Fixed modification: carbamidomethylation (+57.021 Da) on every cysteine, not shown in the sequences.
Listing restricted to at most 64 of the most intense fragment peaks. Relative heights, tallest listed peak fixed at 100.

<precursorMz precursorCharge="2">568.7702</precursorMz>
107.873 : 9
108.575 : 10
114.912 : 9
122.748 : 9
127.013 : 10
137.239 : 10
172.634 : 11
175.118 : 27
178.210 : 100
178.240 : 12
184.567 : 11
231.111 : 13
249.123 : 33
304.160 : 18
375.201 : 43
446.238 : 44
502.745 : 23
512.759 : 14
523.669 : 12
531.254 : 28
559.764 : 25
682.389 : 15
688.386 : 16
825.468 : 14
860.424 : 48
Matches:
#1 EFGDK[+114.0429]AAER, near certain, 99%
Modifications: a diglycine remnant of ubiquitin on K5
Molecular formula: C47H73N15O18
Calculated mass: 1135.5258 Da
Mass error: +0.0 ppm
Intensity explained: 45%
Bonds covered: 6 of 8
Measured neutral mass: 1135.526 Da
Residues the ladder does not order: E1-F2, G3-D4
Fragment matches:
m/z 860.42: y7
m/z 446.24: y4
m/z 375.20: y3
m/z 249.12: a2
m/z 175.12: y1
m/z 559.76: parent-H2O++
m/z 304.16: y2
m/z 688.39: y5

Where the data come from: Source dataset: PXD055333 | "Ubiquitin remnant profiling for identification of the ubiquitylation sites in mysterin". Taxon: Homo sapiens. HEK293T lysates trypsin-digested; K-ε-GG ubiquitin remnant peptides enriched (PTMScan kit); EASY-nLC 1200 C18 120-min gradient; Orbitrap Fusion Lumos DDA, HCD 30%. Sample conditions: strain: HEK293T; material: cells; genotype: mysterin RING finger mutant (H4014N) overexpression; extract: K-ε-GG ubiquitin remnant peptide enrichment. Digestion enzyme: trypsin. These are HCD spectra acquired on Orbitrap Fusion Lumos.